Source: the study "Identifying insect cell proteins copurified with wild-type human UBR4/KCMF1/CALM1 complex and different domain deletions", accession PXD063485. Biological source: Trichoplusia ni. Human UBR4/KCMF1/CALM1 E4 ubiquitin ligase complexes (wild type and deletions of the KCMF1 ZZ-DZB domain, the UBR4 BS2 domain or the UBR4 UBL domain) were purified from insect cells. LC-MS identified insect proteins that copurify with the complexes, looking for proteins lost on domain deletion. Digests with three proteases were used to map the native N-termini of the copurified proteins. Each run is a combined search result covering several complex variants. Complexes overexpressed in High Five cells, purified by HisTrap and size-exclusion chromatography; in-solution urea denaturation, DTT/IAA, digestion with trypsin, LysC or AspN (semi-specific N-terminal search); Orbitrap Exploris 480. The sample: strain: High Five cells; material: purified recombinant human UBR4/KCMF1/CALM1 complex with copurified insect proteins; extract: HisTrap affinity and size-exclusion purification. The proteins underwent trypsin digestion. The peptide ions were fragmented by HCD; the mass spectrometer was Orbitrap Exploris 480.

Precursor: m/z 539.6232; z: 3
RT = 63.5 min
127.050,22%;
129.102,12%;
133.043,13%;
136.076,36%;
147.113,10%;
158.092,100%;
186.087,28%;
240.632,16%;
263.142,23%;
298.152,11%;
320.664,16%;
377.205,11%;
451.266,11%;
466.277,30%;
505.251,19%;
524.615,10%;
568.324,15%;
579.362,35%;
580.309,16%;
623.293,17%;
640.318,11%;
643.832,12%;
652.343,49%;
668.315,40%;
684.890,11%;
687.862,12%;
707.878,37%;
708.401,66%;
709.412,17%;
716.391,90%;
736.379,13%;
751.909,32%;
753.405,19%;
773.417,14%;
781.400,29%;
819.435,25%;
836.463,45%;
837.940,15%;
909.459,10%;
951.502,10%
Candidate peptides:
  (cam)-GAYRYIQELYRK [85%]
Chemical formula: C74H113N21O20
Explained intensity: 67%
Cleavages seen: 9 of 11
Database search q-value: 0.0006
Taxon: Trichoplusia ni
Order not fixed by the main ion series: Y3-R4, Y10-R11
Peak annotations:
  129.102 y1-H2O
  136.076 Imm-Y
  147.113 y1
  158.092 a2
  186.087 b2
  466.277 y3
  505.251 b4
  579.362 y4
  640.318 a5
  668.315 b5
  707.878 y10-NH3++
  708.401 y5
  716.391 y10++
  751.909 y11++
  753.405 a6
  781.400 b6
  819.435 y6-NH3
  836.463 y6
  909.459 b7